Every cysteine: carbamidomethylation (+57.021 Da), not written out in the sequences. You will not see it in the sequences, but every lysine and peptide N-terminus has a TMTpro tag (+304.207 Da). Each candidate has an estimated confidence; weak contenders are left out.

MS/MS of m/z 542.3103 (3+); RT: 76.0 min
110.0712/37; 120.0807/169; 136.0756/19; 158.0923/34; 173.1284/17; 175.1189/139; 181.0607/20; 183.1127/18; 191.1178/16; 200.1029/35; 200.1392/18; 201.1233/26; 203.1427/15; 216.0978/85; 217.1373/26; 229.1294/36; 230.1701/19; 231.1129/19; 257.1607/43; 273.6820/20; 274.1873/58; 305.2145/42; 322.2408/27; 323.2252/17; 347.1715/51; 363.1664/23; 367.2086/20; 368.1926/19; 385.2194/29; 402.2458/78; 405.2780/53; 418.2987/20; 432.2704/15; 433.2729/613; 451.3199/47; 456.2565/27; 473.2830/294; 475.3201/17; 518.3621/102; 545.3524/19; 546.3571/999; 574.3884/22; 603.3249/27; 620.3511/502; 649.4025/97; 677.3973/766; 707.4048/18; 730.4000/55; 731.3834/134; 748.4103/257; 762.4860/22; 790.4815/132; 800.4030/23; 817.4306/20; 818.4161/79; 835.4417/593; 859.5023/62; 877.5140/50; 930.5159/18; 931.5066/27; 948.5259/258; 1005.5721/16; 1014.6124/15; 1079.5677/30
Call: QLMLSQFAQVR
How sure: high, 99%
Elemental formula: C66[13C]7H122N18[15N]2O19S; Calculated mass: 1623.9091 Da; Precursor error: -0.0 ppm; Matched intensity: 91%; Cleavages seen: 10 of 10; Protein match: Ubiquitin-associated domain-containing protein 2 (Ubac2, F7FKE7); Location: 265-275; Measured neutral mass: 1623.909 Da; Order not shown by the fragments: none
Labelled peaks: 175.12 y1 | 274.19 y2 | 402.25 y3 | 473.28 y4 | 620.35 y5 | 748.41 y6 | 835.44 y7 | 948.53 y8 | 1079.57 y9 | 433.27 b1 | 546.36 b2 | 677.40 b3 | 790.48 b4 | 877.51 b5 | 1005.57 b6 | 158.09 y1-NH3 | 257.16 y2-NH3 | 385.22 y3-NH3 | 456.26 y4-NH3 | 603.32 y5-NH3 | 731.38 y6-NH3 | 817.43 y7-H2O | 818.42 y7-NH3 | 930.52 y8-H2O | 931.51 y8-NH3 | 859.50 b5-H2O | 405.28 a1 | 518.36 a2 | 649.40 a3 | 762.49 a4 | 173.13 int LS-CO | 183.11 int LS-H2O | 200.10 int AQ | 201.12 int LS | 216.10 int SQ | 347.17 int QFA | 363.17 int SQF | 120.08 imm F | 305.21 cleaved tag

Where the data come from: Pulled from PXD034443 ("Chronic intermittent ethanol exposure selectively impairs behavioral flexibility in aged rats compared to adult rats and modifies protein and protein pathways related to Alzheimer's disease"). Sample species: Rattus norvegicus. Recorded for this sample: material: hippocampus; time: aged (70 weeks old at start); tmt mix: ethanol gavage and water gavage rats; fraction: 18. The proteins had been digested by trypsin. Mass spectrometer: Q Exactive HF.